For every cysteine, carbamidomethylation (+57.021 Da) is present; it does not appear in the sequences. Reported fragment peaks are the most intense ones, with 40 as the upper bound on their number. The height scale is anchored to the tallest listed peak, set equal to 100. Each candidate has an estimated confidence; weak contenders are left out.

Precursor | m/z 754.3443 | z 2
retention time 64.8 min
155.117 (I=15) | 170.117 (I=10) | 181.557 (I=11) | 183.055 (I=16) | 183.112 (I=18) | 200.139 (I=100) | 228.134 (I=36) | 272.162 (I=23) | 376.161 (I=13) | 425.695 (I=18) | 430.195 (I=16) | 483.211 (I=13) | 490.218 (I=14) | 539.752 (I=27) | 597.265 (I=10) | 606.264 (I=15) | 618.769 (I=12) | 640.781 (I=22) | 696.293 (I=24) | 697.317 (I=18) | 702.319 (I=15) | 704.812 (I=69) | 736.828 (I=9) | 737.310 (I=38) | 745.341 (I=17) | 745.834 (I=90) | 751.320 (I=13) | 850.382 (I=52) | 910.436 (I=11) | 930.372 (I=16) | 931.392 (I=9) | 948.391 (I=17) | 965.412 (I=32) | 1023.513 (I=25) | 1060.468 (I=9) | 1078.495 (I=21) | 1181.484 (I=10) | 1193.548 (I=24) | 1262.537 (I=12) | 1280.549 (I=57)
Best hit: no reliable match
Neutral mass: 1506.674 Da

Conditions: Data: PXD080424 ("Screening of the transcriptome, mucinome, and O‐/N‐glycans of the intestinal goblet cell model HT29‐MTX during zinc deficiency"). The sample was sourced from Homo sapiens. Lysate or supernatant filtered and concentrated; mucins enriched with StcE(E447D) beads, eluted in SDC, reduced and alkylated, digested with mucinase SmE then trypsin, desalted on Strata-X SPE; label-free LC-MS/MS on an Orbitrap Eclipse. The digestion used trypsin. Fragmentation: HCD; instrument: Orbitrap Eclipse.